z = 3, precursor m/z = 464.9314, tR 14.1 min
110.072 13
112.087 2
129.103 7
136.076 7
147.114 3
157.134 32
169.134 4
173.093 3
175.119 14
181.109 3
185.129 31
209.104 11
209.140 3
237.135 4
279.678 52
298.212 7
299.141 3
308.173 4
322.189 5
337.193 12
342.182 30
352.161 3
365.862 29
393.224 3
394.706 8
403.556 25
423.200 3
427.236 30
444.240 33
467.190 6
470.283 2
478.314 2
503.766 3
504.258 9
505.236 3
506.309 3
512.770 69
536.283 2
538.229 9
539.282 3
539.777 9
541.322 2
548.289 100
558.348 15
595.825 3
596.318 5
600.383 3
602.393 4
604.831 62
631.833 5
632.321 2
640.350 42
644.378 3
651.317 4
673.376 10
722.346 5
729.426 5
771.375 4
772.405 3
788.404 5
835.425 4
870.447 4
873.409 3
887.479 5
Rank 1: LAIAHVDDAGVRR, 99%
Modifications: none | Chemical formula: C59H101N21O18 | Calculated monoisotopic mass: 1391.7633 Da | Share of listed intensity explained: 87% | Precursor neutral mass: 1391.772 Da | Order taken from the database: A9-R12
Peak labels:
y10^2+: 548.289
y9^2+: 512.770
y11^2+: 604.831
y5^2+: 279.678
y12^2+: 640.350
y8^2+: 444.240
a2: 157.134
b2: 185.129
y12^3+: 427.236
y10^3+: 365.862
y11^3+: 403.556
y5: 558.348
y1: 175.119
H immonium: 110.072
y6^2+: 337.193
int(AH): 209.104
y6: 673.376
y10-NH3^2+: 539.777
y9-NH3^2+: 504.258
y7^2+: 394.706
b3: 298.212
int(HVDD): 467.190
int(IAH): 322.189
y11-NH3^2+: 596.318
y7: 788.404
y12-NH3^2+: 631.833
y8: 887.479
y8-NH3: 870.447
int(HV): 237.135
y7-NH3: 771.375
int(AHV): 308.173
int(AIAH): 393.224
int(HV-CO): 209.140
y11-H2O^2+: 595.825
y10-H2O^2+: 539.282
int(AHVD): 423.200
b5: 506.309
y9-H2O^2+: 503.766
int(HVD): 352.161
int(AH-CO): 181.109
a5: 478.314
y4-NH3: 470.283
y5-NH3: 541.322
R-NH3 immonium: 112.087

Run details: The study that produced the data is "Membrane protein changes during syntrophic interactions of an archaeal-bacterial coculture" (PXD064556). The study covers Nitratidesulfovibrio vulgaris str. Hildenborough and Methanococcus maripaludis S2. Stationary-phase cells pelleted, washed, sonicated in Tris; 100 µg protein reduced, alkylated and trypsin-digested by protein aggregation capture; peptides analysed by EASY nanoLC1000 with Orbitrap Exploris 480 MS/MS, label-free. The sample: material: whole cells; medium: CCMA medium, anaerobic, 37 °C; time: stationary phase. For digestion, trypsin was used. Recorded with HCD fragmentation (instrument: Orbitrap Exploris 480).